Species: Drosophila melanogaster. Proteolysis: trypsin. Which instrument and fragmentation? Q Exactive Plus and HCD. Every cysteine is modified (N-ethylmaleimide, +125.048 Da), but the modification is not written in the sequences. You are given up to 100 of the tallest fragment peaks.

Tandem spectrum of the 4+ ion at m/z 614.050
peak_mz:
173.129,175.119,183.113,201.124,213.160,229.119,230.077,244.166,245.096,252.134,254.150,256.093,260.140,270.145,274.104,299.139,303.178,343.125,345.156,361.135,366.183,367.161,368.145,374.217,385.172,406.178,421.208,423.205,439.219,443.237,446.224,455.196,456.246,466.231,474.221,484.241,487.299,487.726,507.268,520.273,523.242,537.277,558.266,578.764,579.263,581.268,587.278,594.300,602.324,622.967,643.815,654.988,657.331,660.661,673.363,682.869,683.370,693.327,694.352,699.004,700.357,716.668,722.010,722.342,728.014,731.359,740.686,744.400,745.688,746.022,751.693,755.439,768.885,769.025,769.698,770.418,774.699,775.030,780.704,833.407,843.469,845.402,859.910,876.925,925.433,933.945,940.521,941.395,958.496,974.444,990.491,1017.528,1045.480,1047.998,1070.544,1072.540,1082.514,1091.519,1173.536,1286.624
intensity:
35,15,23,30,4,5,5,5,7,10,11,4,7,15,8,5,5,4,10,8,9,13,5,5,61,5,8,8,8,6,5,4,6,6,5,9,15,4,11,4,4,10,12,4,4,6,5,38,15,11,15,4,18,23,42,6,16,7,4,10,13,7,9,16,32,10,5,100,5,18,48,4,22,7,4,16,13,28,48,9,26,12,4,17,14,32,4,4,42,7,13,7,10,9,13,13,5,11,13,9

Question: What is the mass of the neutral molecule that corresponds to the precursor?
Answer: Multiplying (m/z − 1.00728) by 4 gives a neutral mass of 2452.171 Da.

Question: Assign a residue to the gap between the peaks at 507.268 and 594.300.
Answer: The separation is 87.032, consistent with serine (S) at residue mass 87.032.

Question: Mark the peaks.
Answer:
* 175.119 = y1
* 507.268 = y4
* 594.300 = y5
* 731.359 = y6
* 366.183 = y6++
* 845.402 = y7
* 423.205 = y7++
* 974.444 = y8
* 487.726 = y8++
* 1045.480 = y9
* 523.242 = y9++
* 1173.536 = y10
* 587.278 = y10++
* 1286.624 = y11
* 643.815 = y11++
* 700.357 = y12++
* 768.885 = y13++
* 833.407 = y14++
* 876.925 = y15++
* 933.945 = y16++
* 622.967 = y16+++
* 990.491 = y17++
* 660.661 = y17+++
* 1047.998 = y18++
* 699.004 = y18+++
* 1091.519 = y19++
* 728.014 = y19+++
* 751.693 = y20+++
* 780.704 = y21+++
* 201.124 = b2
* 474.221 = b5
* 722.342 = b20+++
* 578.764 = y10-NH3++
* 925.433 = y16-NH3++
* 1082.514 = y19-H2O++
* 183.113 = b2-H2O
* 254.150 = b3-H2O
* 173.129 = a2
* 244.166 = a3
* 446.224 = a5
* 229.119 = int DL
* 256.093 = int ASD-H2O
* 274.104 = int ASD
* 361.135 = int SASD
* 579.263 = y10-NH3++ isotope

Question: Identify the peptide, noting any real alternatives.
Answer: ISASDLNSEHIIQAENHSFANR (99%)
Likely interfering peptide: VRLESIGAEDIVDGNPR (3+), giving y4 443.237, y5 558.266, y6 657.331, b7 755.439, y7 770.418, b10 1070.544